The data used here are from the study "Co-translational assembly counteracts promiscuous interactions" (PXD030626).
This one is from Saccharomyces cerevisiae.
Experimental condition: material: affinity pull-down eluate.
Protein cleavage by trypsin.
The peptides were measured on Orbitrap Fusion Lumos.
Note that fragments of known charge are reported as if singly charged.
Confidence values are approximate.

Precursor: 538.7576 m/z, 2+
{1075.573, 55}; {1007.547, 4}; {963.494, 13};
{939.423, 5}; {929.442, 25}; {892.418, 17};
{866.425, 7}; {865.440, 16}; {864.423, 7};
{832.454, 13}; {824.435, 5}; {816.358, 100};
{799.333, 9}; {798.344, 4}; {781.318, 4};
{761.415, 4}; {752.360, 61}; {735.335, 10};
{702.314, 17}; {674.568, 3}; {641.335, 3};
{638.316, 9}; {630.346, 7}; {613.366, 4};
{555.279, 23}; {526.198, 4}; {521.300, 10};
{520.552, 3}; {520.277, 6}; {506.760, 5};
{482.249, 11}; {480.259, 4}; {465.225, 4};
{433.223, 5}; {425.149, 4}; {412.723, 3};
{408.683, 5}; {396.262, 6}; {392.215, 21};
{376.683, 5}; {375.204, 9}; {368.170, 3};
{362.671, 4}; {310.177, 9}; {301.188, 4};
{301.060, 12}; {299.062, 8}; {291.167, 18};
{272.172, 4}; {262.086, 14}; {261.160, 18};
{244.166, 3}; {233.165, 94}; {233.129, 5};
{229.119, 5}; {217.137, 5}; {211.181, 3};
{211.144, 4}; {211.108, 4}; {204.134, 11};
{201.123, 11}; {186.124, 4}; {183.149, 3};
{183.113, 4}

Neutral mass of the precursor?
1075.501 Da, which is the difference m/z − 1.00728 multiplied by 2.

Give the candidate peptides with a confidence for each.
FLNM[+15.9949]YTSGK - almost certain, 99%

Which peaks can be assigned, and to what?
186.124 y2-H2O, 204.134 y2, 233.165 a2, 261.160 b2, 262.086 internal NM[+15.9949], 291.167 y3, 375.204 b3, 376.683 y7-CH4SO++, 392.215 y4, 408.683 y7++, 425.149 internal NM[+15.9949]Y, 433.223 y8-CH4SO++, 465.225 y8++, 506.760 precursor-CH4SO++, 526.198 internal NM[+15.9949]YT, 555.279 y5, 638.316 y6-CH4SO, 702.314 y6, 752.360 y7-CH4SO, 798.344 y7-H2O, 799.333 y7-NH3, 816.358 y7, 865.440 y8-CH4SO, 929.442 y8

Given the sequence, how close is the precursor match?
theoretical_mz=538.7577; error=-0.2 ppm.

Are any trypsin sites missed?
None present.

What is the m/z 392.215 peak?
mz=392.215; ion=y4; description=the last 4 residues (TSGK), charge 1+

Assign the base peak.
You are looking at y7 at m/z 816.358, which corresponds to the last 7 residues (NMYTSGK), charge 1+.